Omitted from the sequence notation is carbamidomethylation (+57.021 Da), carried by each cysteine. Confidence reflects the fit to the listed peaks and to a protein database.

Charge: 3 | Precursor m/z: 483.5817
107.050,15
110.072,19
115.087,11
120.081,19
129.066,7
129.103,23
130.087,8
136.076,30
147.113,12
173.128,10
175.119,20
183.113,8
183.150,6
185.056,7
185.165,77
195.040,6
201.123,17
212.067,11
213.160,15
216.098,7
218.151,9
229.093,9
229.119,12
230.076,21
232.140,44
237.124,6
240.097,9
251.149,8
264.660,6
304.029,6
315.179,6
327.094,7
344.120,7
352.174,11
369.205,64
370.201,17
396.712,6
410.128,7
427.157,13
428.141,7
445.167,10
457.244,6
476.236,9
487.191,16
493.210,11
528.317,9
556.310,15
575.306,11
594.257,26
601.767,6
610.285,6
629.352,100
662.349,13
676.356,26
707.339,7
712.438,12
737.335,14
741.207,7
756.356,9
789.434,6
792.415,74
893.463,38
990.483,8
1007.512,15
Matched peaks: 629.352 [y5], 185.165 [a2], 792.415 [y6], 232.140 [y2], 893.463 [y7], 136.076 [imm(Y)], 230.076 [int DN], 175.119 [y1], 120.081 [imm(F)], 110.072 [imm(H)], 201.123 [int LD-CO], 1007.512 [y8], 213.160 [b2], 229.119 [int LD], 352.174 [y3-NH3], 445.167 [int DNNT], 229.093 [int NN], 251.149 [int IH], 990.483 [y8-NH3], 216.098 [int NT], 344.120 [int DNN], 315.179 [y5²⁺], 396.712 [y6²⁺]
Proposed sequence: VLDNNTYFIHGR
Probability: 99%
Not ruled out: none found
Modified residues: none; Elemental formula: C65H97N19O19; Monoisotopic mass: 1447.7208 Da; Mass error: +1.7 ppm; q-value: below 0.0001; Protein: Flagellar L-ring protein (flgH, A0AAI8MQN2); Location: 167-178; Protein's organism: Helicobacter cinaedi; Precursor neutral mass: 1447.723 Da; Stretches of unproven order: V1-L2, D3-N4, F8-H10

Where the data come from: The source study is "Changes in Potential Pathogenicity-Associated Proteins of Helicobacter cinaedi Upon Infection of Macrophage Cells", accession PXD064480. Sample origin: Helicobacter cinaedi CCUG 18818 = ATCC BAA-847. Sample details: strain: ATCC BAA-847. The protease here was trypsin. Instrument for these spectra: Q Exactive HF.